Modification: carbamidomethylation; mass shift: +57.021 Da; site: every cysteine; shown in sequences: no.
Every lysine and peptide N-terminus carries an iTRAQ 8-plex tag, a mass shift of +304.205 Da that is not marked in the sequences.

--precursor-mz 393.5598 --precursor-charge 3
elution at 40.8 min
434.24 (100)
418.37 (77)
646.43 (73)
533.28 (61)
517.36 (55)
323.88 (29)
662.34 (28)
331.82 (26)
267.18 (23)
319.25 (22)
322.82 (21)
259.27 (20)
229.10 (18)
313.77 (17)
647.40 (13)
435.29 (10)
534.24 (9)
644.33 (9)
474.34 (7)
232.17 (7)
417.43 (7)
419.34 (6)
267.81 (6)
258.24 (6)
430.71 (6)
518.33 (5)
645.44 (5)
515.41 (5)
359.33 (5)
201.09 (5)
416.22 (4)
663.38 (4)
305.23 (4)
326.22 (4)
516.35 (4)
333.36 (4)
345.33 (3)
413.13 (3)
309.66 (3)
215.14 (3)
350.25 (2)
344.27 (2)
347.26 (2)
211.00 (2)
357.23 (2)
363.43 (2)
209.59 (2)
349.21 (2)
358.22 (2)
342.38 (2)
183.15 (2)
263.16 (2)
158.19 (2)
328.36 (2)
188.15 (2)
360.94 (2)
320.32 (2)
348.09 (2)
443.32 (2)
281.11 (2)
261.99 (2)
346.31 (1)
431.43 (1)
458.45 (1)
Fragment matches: 232.17 -> y2 +GR; 319.25 -> y3 +S; 434.24 -> y4 +D; 533.28 -> y5 +V; 267.18 -> y5++; 662.34 -> y6 +E; 331.82 -> y6++; 418.37 -> b1 +L; 517.36 -> b2 +V; 646.43 -> b3 +E; 323.88 -> b3++; 474.34 -> b6++ +VDS; 215.14 -> y2-NH3; 416.22 -> y4-H2O; 644.33 -> y6-H2O; 322.82 -> y6-H2O++; 419.34 -> b1 iso1; 435.29 -> y4 iso1; 518.33 -> b2 iso1; 534.24 -> y5 iso1; 647.40 -> b3 iso1; 663.38 -> y6 iso1
Putative IDs:
#1 LVEVDSGR 99%
Mass error: -2.9 ppm; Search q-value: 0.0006; Order not fixed by the main ion series: G7-R8

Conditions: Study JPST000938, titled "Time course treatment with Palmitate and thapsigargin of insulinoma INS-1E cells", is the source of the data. Sample organism: Rattus rattus. Sample conditions: material: INS-1E insulinoma cells; strain: INS-1E. Digest: trypsin. Instrument used: LTQ Orbitrap Velos. Fragmentation used: CID. Low-resolution MS/MS; allow 0.5 m/z on fragment masses.